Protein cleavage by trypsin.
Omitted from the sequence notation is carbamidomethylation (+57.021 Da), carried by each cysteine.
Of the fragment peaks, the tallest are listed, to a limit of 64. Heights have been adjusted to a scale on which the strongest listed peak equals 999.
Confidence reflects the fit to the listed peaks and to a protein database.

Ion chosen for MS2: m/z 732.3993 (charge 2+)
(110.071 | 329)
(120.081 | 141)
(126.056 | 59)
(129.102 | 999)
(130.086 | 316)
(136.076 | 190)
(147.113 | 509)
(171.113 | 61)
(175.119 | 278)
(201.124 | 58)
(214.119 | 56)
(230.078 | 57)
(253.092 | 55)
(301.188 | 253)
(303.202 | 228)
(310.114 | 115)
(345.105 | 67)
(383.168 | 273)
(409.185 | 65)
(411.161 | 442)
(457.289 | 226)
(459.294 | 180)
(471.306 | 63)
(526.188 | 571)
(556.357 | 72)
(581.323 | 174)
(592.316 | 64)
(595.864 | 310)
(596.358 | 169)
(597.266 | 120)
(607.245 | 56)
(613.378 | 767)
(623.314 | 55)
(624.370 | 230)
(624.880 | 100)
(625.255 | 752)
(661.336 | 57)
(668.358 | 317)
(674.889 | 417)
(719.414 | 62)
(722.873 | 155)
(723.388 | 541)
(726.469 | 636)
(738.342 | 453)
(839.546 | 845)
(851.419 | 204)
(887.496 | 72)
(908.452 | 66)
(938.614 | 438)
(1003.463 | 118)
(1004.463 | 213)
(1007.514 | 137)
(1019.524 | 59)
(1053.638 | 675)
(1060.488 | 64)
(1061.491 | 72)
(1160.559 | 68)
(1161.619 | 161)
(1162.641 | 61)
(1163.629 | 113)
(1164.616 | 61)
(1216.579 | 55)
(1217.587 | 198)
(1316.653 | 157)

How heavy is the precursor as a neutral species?
Neutral mass = 2 × (m/z − 1.00728) = 1462.784 Da.

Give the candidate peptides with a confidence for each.
DTGHDVIIGVRPGK (firm, 99%)

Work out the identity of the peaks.
y1-18 at 129.102, y8 at 839.546, y6 at 613.378, b6 at 625.255, y10 at 1053.638, y7 at 726.469, b5 at 526.188, precursor-18(2+) at 723.388, y1 at 147.113, b7 at 738.342, b4 at 411.161, y9 at 938.614, y13(2+) at 674.889, H immonium at 110.071, y1-17 at 130.086, a4 at 383.168, y3 at 301.188, y12(2+) at 624.370, y4 at 457.289, b8 at 851.419, y6-17 at 596.358, b10 at 1007.514, a6 at 597.266, int. GHD at 310.114, b11 at 1163.629, y5 at 556.357, b9 at 908.452, int. GHDV at 409.185, int. IG at 171.113, b6-18 at 607.245, int. HD at 253.092